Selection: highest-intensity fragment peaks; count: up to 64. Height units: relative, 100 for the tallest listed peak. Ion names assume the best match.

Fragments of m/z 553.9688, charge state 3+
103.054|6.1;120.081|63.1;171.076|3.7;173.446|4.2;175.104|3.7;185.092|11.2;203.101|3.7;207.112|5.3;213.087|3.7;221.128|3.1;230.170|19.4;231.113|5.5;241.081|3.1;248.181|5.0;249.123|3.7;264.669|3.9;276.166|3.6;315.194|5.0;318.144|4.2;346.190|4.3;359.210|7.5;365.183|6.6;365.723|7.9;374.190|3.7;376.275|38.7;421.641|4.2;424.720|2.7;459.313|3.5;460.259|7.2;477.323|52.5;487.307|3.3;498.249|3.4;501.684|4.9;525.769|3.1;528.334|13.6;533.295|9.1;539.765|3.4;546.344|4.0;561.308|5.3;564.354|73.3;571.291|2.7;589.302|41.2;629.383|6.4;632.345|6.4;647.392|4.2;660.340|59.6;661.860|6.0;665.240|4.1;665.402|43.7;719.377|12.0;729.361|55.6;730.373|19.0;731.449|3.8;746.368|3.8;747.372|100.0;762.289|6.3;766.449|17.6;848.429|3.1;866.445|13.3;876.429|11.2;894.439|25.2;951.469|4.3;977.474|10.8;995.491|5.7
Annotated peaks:
  747.372 b5
  564.354 y3
  120.081 imm(F)
  660.340 b4
  729.361 b5-H2O
  477.323 y2
  665.402 y4
  589.302 b3
  376.275 y1
  894.439 b6
  230.170 whole tag
  766.449 y5
  866.445 a6
  719.377 a5
  185.092 int(TT-H2O)
  876.429 b6-H2O
  977.474 b7-H2O
  359.210 b1
  460.259 b2
  632.345 a4
  995.491 b7
  231.113 int(FT-H2O)
  561.308 a3
  647.392 y4-H2O
  546.344 y3-H2O
  203.101 int(TT)
  249.123 int(FT)
  459.313 y2-H2O
  221.128 int(FT-CO)
  571.291 b3-H2O
Assignment: (tmt)-ETEASFTTSTK(tmt) 90%
Modified residues: a TMT 6/10/11-plex tag on the N-terminus and a TMT 6/10/11-plex tag on K11; Precursor error: +4.6 ppm; Intensity explained: 80%; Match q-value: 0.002; Measured neutral mass: 1658.885 Da

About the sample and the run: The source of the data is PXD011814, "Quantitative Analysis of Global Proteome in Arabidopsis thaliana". Source species: Arabidopsis thaliana. The sample: material: seedling. The digest was prepared with trypsin. The spectra come from Q Exactive, and fragmentation was by HCD.